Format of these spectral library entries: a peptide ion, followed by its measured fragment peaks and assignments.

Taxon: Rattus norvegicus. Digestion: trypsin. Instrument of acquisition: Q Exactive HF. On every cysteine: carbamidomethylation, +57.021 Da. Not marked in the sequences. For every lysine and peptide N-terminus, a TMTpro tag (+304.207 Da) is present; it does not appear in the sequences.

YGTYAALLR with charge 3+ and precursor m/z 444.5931
110.071 40
113.071 28
115.086 24
119.049 56
136.076 999 Y immonium
141.066 39 internal GT-H2O
147.044 22
148.076 52
156.113 22
157.134 21 internal AL-CO
158.092 38 y1-NH3
159.076 34 internal GT
175.119 223 y1
185.128 23 internal AL
193.097 85
199.180 21
207.113 20
220.645 41
221.092 204
248.658 19
256.165 38 internal AAL
262.164 24
271.177 63 y2-NH3
276.134 40
288.203 61 y2
304.129 45 internal GTY-H2O
305.215 20 tag ion
311.679 19
322.140 29 internal GTY
326.192 18
372.206 32
384.260 31 y3-NH3
401.287 159 y3
439.280 22
440.283 490 a1
441.267 18
472.324 334 y4
539.315 34
541.329 58
543.361 431 y5
551.315 27
569.325 44
580.341 142
598.351 23 a3
608.336 45 b3-H2O
610.353 36
626.347 63 b3
697.384 24
726.376 20
728.357 19
850.495 24
853.506 33
855.513 41
856.513 49
881.503 28
951.546 39
954.554 34
956.560 41
1008.565 77
1010.631 233
1013.581 209
1111.679 104
1150.688 44
1168.700 242
Match confidence: 0.95
Competing matches: YTGYAALLR (confidence 0.05)

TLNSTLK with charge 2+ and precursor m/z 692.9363
110.071 182
175.119 48
178.134 25
186.124 21
223.155 107
230.170 142
232.177 39
233.180 77
251.150 50
305.214 114 tag ion
323.225 77
332.208 37
378.267 24 a1
388.288 56
406.262 151 b1
449.307 27
451.320 252 y1
463.282 21
519.346 75 b2
564.404 93 y2
578.310 28
580.381 25
626.362 20
633.389 120 b3
665.452 82 y3
683.931 46 precursor-H2O^2
720.421 85 b4
748.432 45
752.484 109 y4
777.442 23
793.475 27 a5
803.459 50 b5-H2O
807.362 35
821.470 157 b5
825.371 41
866.526 122 y5
874.420 41
906.561 24 a6
916.540 59 b6-H2O
934.552 126 b6
952.564 31
965.542 49
979.611 102 y6
992.552 22
999.581 25
1080.659 84
1107.526 21
1152.692 61
1155.703 70
1179.703 24
1185.719 28
1192.719 25
1194.712 24
1206.710 112
1207.611 34
1211.726 156
1223.731 752
1224.635 156
1228.745 999
1255.735 21
1367.839 68
1384.776 170
1613.826 24
1825.979 37
Match confidence: 0.85
Competing matches: TINSTLK (confidence 0.15)

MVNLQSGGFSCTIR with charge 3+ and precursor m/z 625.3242
110.071 590
120.081 365 F immonium
136.076 119
159.092 71
175.119 209 y1
200.139 50
230.170 94
235.119 56
305.214 148 tag ion
323.225 191
388.289 83
405.752 61
408.260 49 a1
440.283 113
451.320 343
505.331 58
519.346 121
535.324 317 b2
549.281 71 y4
587.370 277
621.372 77 a3
636.313 225 y5
648.364 52
649.367 999 b3
734.452 123 a4
762.451 198 b4
763.472 145
783.382 104 y6
840.403 184 y7
871.502 388
895.586 102
897.424 385 y8
902.525 84
923.580 370
934.477 56
946.517 53
975.571 152
984.457 754 y9
1005.598 122
1032.645 286
1060.639 917
1076.621 57
1091.585 62 b8
1093.679 87
1094.505 60 y10-H2O
1095.490 118 y10-NH3
1112.515 132 y10
1131.692 56
1145.729 83
1160.698 52
1173.723 139
1177.666 112
1201.604 71
1206.625 90
1263.791 60
1286.808 221
1362.746 229
1373.716 52
1417.848 58
1451.852 76
1475.828 81
1576.879 82
1716.961 153
1875.920 76
Match confidence: 0.99

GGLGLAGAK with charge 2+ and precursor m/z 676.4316
110.071 30
173.150 14
230.170 106
232.177 27
233.180 45
305.214 59 tag ion
323.225 24
362.236 35 b1
388.288 22
419.258 56 b2
451.320 130 y1
495.295 11
504.346 46 a3
522.357 44 y2
532.341 73 b3
579.379 157 y3
589.363 120 b4
644.389 30
650.416 139 y4
667.427 18 precursor-H2O^2
674.452 54 a5
702.447 171 b5
745.491 14 a6
763.499 38 y5
773.484 146 b6
820.521 112 y6
830.505 93 b7
873.547 26 a8
887.509 12
901.543 100 b8
919.552 21
933.608 18 y7
958.545 12
965.566 12
967.575 17
990.627 43 y8
1047.649 63
1119.684 39
1122.693 68
1126.631 17
1129.643 18
1132.650 14
1173.701 26
1176.718 14
1178.716 43
1190.717 623
1196.736 838
1222.721 11
1231.717 11
1351.855 999 precursor
1808.049 44
Match confidence: 0.99